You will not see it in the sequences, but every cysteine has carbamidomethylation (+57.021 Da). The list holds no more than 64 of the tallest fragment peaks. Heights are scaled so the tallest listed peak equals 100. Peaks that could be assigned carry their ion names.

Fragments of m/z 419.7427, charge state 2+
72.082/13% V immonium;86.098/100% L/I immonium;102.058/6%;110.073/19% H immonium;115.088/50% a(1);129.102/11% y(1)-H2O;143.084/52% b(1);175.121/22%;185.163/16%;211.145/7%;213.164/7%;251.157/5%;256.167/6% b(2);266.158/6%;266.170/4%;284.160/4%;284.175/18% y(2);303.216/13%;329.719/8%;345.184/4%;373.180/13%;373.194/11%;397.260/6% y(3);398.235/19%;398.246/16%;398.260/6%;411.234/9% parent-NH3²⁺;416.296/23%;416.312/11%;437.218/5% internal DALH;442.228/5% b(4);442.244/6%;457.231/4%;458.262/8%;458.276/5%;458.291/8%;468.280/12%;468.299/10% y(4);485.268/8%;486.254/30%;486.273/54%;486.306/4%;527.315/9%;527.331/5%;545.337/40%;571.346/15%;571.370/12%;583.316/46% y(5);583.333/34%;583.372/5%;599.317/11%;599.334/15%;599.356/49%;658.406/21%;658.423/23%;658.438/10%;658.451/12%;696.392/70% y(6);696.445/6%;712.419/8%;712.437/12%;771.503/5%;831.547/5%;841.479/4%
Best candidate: (carb)-VLDALHK [85%]
Modified residues: carbamylation on the N-terminus
Precursor mass error: -0.0 ppm
Backbone bonds with an ion: 5 of 6
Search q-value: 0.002

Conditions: Sampled organism(s): Streptomyces globisporus. Mycelium sonicated in ammonium bicarbonate, TCA/acetone precipitation, DTT reduction, iodoacetamide alkylation, trypsin/LysC digestion; microflow C18 LC (90 min gradient) on a TripleTOF 5600, positive ESI, data-dependent acquisition. Conditions of this sample: material: mycelium; setting: rhizosphere isolate of wild medicinal plants; medium: ISP-4 broth; time: 3 days growth; extract: intracellular proteins, tryptic digest. The protease here was trypsin. Which instrument? TripleTOF 5600.